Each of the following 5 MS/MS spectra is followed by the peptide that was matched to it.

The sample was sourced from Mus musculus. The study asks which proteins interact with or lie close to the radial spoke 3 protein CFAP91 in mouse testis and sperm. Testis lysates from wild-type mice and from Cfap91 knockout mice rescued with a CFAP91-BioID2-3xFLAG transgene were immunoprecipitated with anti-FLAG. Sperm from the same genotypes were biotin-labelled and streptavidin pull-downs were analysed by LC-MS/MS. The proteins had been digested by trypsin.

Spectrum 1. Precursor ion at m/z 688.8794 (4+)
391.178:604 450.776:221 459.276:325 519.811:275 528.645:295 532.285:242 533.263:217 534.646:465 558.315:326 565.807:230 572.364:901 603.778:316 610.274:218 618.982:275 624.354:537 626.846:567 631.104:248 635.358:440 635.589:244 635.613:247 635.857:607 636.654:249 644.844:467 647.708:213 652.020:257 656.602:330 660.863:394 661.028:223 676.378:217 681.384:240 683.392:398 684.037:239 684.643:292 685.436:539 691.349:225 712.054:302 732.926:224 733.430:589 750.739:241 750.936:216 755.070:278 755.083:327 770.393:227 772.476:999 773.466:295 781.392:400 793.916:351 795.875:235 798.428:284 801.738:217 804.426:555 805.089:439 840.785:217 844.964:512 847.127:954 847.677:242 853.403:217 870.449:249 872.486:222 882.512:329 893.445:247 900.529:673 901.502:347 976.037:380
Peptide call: ITKFENAFLSHVISQHQSLLGNIR
ID confidence: very high, 99%
Other possibilities: none in contention
Bond coverage: 12 of 23
Taxon: Mus musculus
Order not fixed by the main ion series: I1-F4, N6-A7, S10-H11, S14-H16, G21-R24
Fragment ions: 459.276 (y(4)), 626.846 (y(11) 2+), 644.844 (b(11) 2+), 683.392 (y(12) 2+), 685.436 (y(6)), 712.054 (y(19) 3+), 732.926 (y(13) 2+), 755.070 (y(20) 3+), 772.476 (y(7)), 804.426 (b(7)), 844.964 (y(15) 2+), 882.512 (y(8)-H2O), 900.529 (y(8)), 901.502 (y(16) 2+)

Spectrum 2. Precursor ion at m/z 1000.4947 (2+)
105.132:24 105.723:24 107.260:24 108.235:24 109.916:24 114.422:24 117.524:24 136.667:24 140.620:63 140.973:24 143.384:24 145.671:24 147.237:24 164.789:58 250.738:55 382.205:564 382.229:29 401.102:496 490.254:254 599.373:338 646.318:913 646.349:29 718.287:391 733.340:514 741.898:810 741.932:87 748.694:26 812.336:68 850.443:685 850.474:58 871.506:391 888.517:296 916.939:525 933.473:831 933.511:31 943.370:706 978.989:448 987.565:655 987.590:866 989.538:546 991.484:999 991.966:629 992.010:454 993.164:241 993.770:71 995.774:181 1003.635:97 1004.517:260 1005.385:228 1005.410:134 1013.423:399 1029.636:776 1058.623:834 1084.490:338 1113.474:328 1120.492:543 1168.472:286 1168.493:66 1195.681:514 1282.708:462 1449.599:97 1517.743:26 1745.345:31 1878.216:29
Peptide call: ETASEAESHAVLLTAVESR
ID confidence: high, 90%
Other possibilities: none in contention
Bond coverage: 7 of 18
Taxon: Mus musculus
Order not fixed by the main ion series: E1-E5, A6-E7, L12-A15, V16-R19
Fragment ions: 490.254 (y(4)), 718.287 (b(7)), 741.898 (y(14) 2+), 888.517 (y(8)), 987.590 (y(9)), 991.484 (precursor-H2O 2+), 1013.423 (b(10)), 1058.623 (y(10)), 1195.681 (y(11)), 1282.708 (y(12))

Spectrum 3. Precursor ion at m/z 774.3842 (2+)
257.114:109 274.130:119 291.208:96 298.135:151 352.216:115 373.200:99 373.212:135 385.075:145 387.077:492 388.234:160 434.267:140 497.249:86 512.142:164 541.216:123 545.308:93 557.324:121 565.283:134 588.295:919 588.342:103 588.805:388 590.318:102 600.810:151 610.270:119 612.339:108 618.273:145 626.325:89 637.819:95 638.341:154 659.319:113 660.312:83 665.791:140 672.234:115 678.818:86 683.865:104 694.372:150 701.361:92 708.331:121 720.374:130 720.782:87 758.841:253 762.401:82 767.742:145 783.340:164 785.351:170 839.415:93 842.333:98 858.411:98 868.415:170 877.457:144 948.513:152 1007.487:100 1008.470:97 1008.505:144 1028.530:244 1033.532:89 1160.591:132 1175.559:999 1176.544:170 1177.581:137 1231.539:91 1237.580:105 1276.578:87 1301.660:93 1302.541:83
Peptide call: LC[Carbamidomethyl]VPAMNVNDSVTK
ID confidence: high, 90%
Other possibilities: none in contention
Bond coverage: 5 of 13
Order not fixed by the main ion series: L1-C2, P4-A5, M6-N7, V8-D10, S11-K14
Fragment ions: 434.267 (y(4)), 588.295 (y(11) 2+), 637.819 (y(12) 2+), 762.401 (y(7)), 868.415 (b(8)-NH3), 1007.487 (y(9)), 1175.559 (y(11))

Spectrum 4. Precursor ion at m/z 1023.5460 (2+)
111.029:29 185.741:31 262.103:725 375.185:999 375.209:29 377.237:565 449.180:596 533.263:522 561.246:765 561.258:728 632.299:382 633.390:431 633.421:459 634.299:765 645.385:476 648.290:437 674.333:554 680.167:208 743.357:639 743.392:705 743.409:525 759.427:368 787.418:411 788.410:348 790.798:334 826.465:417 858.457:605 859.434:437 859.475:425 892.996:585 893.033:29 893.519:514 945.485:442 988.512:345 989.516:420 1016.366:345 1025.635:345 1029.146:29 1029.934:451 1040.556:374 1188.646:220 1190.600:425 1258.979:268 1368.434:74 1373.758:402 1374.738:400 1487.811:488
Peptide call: TC[Carbamidomethyl]WLILASIYHLGAAGATK
ID confidence: high, 90%
Other possibilities: none in contention
Bond coverage: 7 of 18
Taxon: Mus musculus
Order not fixed by the main ion series: T1-C2, W3-L4, Y10-K19
Fragment ions: 561.246 (b(4)), 674.333 (b(5)), 787.418 (b(6)), 858.457 (b(7)), 892.996 (y(17) 2+), 945.485 (b(8)), 988.512 (y(10)), 989.516 (y(10) isotope), 1040.556 (b(9)-H2O), 1188.646 (y(12))

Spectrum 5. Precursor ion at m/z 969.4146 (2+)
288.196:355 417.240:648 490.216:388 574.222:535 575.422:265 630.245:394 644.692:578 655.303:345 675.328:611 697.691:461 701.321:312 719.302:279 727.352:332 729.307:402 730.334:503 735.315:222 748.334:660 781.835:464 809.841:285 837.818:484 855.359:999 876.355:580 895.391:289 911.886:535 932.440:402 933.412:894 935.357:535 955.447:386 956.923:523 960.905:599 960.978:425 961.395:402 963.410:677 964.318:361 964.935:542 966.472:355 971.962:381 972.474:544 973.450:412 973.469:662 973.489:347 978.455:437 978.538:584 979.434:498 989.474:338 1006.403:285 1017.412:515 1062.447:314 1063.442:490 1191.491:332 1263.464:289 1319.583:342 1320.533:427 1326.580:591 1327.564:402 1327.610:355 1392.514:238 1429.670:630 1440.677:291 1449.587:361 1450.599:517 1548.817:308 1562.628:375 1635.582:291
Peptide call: DLFNQEEEEEEEEIR
ID confidence: very high, 99%
Other possibilities: none in contention
Bond coverage: 12 of 14
Taxon: Mus musculus
Order not fixed by the main ion series: I14-R15
Fragment ions: 288.196 (y(2)), 417.240 (y(3)), 490.216 (b(4)), 675.328 (y(5)), 729.307 (b(6)-H2O), 781.835 (y(12) 2+), 855.359 (y(13) 2+), 876.355 (b(7)), 911.886 (y(14) 2+), 933.412 (y(7)), 960.905 (precursor-NH3 2+), 1062.447 (y(8)), 1191.491 (y(9)), 1320.533 (y(10)), 1392.514 (b(11)), 1562.628 (y(12))